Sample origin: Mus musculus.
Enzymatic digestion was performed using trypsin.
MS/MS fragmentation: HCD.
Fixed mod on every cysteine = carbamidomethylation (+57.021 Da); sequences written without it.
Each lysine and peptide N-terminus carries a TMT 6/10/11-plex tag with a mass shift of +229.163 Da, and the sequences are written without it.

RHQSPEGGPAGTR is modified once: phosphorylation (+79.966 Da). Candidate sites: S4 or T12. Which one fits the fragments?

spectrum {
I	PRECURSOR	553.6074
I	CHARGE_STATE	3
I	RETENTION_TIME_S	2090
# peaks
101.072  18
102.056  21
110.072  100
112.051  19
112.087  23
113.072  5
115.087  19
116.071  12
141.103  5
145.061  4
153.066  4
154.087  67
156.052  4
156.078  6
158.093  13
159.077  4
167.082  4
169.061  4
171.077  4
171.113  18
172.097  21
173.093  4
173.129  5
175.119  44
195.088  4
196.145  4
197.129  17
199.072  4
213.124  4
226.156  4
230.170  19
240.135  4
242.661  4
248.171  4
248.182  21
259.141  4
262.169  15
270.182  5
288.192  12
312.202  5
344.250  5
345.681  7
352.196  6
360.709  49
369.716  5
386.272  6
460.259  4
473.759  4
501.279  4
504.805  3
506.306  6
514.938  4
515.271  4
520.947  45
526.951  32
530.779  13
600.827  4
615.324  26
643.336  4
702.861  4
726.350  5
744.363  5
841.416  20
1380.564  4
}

For y5 at 501.279, y8 at 744.363 and y9 at 841.416, S4 gives a match and placement on T12 gives none. S4 is the site: RHQS(ph)PEGGPAGTR.

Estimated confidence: 99%
Identified fragments: Imm-Q (101.072), Imm-E (102.056), Imm-H (110.072), Imm-R-NH3 (112.087), y1-NH3 (158.093), int. GT (159.077), y1 (175.119), tag ion (230.170), y2-NH3 (259.141), b2 2+ (262.169), b4-H3PO4 2+ (360.709), b1 (386.272), b6-H3PO4 2+ (473.759), y5 (501.279), b2-NH3 (506.306), precursor-H3PO4 3+ (520.947), b8-H3PO4 2+ (530.779), y7 (615.324), b11-H3PO4 2+ (643.336), y8-H2O (726.350), y8 (744.363), y9 (841.416)